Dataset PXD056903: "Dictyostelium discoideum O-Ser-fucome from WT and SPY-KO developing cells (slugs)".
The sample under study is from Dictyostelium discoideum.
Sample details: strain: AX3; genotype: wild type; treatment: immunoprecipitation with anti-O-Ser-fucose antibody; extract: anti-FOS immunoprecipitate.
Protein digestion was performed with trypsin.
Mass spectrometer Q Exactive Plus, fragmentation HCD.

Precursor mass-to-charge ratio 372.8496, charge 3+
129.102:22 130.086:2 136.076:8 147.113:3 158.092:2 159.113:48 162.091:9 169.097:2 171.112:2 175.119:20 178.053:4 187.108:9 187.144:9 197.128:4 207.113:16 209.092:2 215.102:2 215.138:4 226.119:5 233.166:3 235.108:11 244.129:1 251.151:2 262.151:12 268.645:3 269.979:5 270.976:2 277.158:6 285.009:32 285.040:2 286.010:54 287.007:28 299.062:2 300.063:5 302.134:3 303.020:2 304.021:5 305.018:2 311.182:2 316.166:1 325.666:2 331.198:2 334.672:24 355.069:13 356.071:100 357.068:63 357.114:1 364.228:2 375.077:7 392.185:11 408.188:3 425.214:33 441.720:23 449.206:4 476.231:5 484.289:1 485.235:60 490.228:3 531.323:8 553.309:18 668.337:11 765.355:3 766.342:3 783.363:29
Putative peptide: FSVDDKYSR (99%)
Bond coverage: 8 of 8
Protein match: H/ACA ribonucleoprotein complex subunit 3 (nop10, Q54J26)
Peaks accounted for: Imm-Y = 136.08, y1-NH3 = 158.09, y1 = 175.12, a2 = 207.11, b2 = 235.11, y2 = 262.15, y4-NH3++ = 268.65, y4++ = 277.16, int(SVD) = 302.13, b3-H2O = 316.17, y5-H2O++ = 325.67, y5++ = 334.67, y6++ = 392.19, y3-NH3 = 408.19, y3 = 425.21, y7++ = 441.72, b4 = 449.21, y8-H2O++ = 476.23, y8++ = 485.24, y4 = 553.31, y5 = 668.34, y6-H2O = 765.36, y6-NH3 = 766.34, y6 = 783.36